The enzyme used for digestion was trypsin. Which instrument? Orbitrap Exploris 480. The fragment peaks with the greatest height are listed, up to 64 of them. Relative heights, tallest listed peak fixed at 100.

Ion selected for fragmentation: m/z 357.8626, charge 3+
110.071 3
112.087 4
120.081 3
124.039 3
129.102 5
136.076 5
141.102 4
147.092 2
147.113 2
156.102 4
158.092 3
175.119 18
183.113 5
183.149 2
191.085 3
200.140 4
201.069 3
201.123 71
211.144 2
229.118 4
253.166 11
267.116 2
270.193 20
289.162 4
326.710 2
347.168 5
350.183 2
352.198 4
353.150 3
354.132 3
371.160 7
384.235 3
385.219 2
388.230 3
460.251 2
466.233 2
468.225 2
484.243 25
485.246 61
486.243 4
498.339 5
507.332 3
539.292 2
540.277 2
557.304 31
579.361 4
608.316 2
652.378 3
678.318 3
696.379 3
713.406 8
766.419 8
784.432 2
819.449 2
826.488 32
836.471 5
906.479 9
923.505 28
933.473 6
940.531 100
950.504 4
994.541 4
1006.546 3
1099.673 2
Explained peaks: 175.12 [y1], 347.17 [y3], 460.25 [y4], 557.30 [y5], 713.41 [y6], 826.49 [y7], 940.53 [y8], 158.09 [y1-17], 539.29 [y5-18], 540.28 [y5-17], 696.38 [y6-17], 923.51 [y8-17], 384.24 [NLR internal], 112.09 [Imm-R-17]
Match: MNLRPLGDR
P(correct): 0.99
Runners-up: -
Mods: none; Elemental formula: C44H78N16O13S; Monoisotopic mass: 1070.5655 Da; Precursor mass error: +0.4 ppm; Backbone bonds with an ion: 7 of 8; Order taken from the database: G7-D8